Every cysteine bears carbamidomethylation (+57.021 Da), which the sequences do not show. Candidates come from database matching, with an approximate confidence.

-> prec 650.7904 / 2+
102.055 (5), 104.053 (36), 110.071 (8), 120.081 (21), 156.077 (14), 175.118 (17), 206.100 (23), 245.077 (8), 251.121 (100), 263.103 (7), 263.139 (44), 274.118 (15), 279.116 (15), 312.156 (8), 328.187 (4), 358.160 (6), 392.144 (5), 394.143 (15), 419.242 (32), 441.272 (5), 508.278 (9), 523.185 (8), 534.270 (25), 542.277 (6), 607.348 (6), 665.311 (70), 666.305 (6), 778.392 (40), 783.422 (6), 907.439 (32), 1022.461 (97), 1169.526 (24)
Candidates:
1) MFDEIMDLMR (confidence 99%)
PTMs: none
Error: +0.1 ppm
Matched intensity: 79%
Cleavages seen: 8 of 9
Protein match: Enoyl-[acyl-carrier-protein] reductase, mitochondrial (NEZAVI_LOCUS14956, A0A9P0MYJ9)
Residues: 317-326
Taxon: Nezara viridula
Order taken from the database: L8-M9
Peaks accounted for:
102.055  immonium E
104.053  immonium M
120.081  immonium F
175.118  y1
245.077  internal DE
251.121  a2
263.103  internal FD
279.116  b2
358.160  internal DEI
392.144  internal FDE
394.143  b3
419.242  y3
523.185  b4
534.270  y4
665.311  y5
778.392  y6
907.439  y7
1022.461  y8
1169.526  y9

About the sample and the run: The biological source of the sample is Nezara viridula. Recorded for this sample: material: salivary glands; sex and stage: mature female; extract: soluble protein extract, trypsin digest. The digestion used trypsin. Mass spectrometer used: Q Exactive Plus.